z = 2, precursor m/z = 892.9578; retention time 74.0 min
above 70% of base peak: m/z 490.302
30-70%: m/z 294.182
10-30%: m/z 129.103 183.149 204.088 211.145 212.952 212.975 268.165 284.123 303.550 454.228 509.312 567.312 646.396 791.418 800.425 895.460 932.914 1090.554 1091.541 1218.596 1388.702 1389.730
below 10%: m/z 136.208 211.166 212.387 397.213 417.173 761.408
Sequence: ADPLGLQAEQ[+0.9840]DGVPVFK [90%]
Modified residues: deamidation on Q10 | Explained intensity: 69% | Cleavages seen: 10 of 16 | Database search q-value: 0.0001 | Protein match: 10-formyltetrahydrofolate dehydrogenase (ALDH1L1, E1BMG9) | Protein positions: 39-55 | Protein's organism: Bos taurus | Measured neutral mass: 1783.901 Da | Residues whose order the peaks leave open: A1-P3, A8-E9, G12-V13, P14-V15, F16-K17
Fragment matches:
129.103  y1-H2O
183.149  int PL-CO
211.145  int PL
268.165  int PLG
284.123  b3
294.182  y2
397.213  b4
454.228  b5
490.302  y4
567.312  b6
646.396  y6
761.408  y7
791.418  y15-NH3 2+
895.460  b9
1090.554  y10
1218.596  y11
1388.702  y13

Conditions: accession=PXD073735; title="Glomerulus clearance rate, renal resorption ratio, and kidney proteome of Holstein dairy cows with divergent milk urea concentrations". organism=Bos taurus. Recorded for this sample: strain: German Holstein; material: kidney cortex and medulla; medium: total mixed ration, 15% crude protein. Cleaved with trypsin. Instrument of acquisition: Q Exactive HF.